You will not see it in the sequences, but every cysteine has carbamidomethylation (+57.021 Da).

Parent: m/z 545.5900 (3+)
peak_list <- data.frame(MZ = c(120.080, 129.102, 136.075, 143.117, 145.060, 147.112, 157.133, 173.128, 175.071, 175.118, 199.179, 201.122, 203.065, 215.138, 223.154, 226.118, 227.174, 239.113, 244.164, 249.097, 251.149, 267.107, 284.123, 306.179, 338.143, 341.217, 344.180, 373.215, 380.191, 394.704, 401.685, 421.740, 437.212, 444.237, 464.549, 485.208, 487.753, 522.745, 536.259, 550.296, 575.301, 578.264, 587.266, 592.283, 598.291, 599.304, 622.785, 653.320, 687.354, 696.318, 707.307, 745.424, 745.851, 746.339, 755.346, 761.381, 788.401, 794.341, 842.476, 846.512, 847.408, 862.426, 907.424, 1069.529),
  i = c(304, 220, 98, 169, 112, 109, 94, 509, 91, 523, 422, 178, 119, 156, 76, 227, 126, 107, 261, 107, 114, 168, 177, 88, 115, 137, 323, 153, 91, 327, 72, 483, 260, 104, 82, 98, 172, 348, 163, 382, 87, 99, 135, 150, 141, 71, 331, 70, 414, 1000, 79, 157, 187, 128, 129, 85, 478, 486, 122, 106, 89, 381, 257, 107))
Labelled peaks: y1 +R (175.118); y4 +ECK (592.283); y5 +D (707.307); y6 +S (794.341); y7 +I (907.424); y8++ +H (522.745); y9++ +E (587.266); y10++ +A (622.785); y11++ +F (696.318); y11+++ (464.549); y12++ +V (745.851); b1 +[Carbamyl]-T (145.060); y9-H2O++ (578.264); b2-H2O (226.118); internal AEH (338.143); internal EHI (380.191); internal FAEH (485.208); immonium F (120.080)
Proposed sequence: [Carbamyl]-TVFAEHISDECKR (prob. 99%)
Mods: carbamylation on the N-terminus
Chemical formula: C68H107N21O24S
Calculated mass: 1633.7519 Da
Error: -2.3 ppm
Protein match: Large ribosomal subunit protein uL3 (RPL3, P39023)
Residues: 104-116
Taxon: Homo sapiens
Observed mass: 1633.748 Da

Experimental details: In terms of species, the sample is from Homo sapiens. Sample conditions: material: glioblastoma cell line cells. Fragmented using HCD.